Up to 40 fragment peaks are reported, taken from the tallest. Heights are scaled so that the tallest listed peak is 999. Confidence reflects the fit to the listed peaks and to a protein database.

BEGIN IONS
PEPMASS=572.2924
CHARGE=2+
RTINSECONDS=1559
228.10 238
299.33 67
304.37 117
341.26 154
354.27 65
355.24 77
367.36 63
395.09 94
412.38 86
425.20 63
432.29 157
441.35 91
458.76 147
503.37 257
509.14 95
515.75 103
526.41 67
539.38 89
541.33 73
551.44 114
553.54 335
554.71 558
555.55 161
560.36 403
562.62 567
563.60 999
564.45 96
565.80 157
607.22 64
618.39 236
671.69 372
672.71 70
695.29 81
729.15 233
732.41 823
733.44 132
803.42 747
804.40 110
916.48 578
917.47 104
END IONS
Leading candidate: LNLANDAQER
How sure: 99%
Close rivals: -
Formula: C46H78N16O18; Theoretical neutral mass: 1142.5680 Da; Precursor error: +2.0 ppm; Intensity explained: 56%; Bonds covered: 8 of 9; Order taken from the database: E9-R10
Annotated peaks:
y2 304.37
y3 432.29
y4 503.37
y5 618.39
y6 732.41
y7 803.42
y8 916.48
y8(2+) 458.76
y9(2+) 515.75
b2 228.10
b3 341.26
b4 412.38
b5 526.41
p-H2O(2+) 563.60
y6+i 733.44
y7+i 804.40
y8+i 917.47

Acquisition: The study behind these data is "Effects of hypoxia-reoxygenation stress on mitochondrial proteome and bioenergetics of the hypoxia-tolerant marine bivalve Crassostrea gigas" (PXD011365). The origin of the sample is Magallana gigas. Experimental condition: material: gill mitochondria. The peptides result from digestion with trypsin. MS2 fragmentation method: CID. Expect fragment mass errors of up to 0.5 m/z.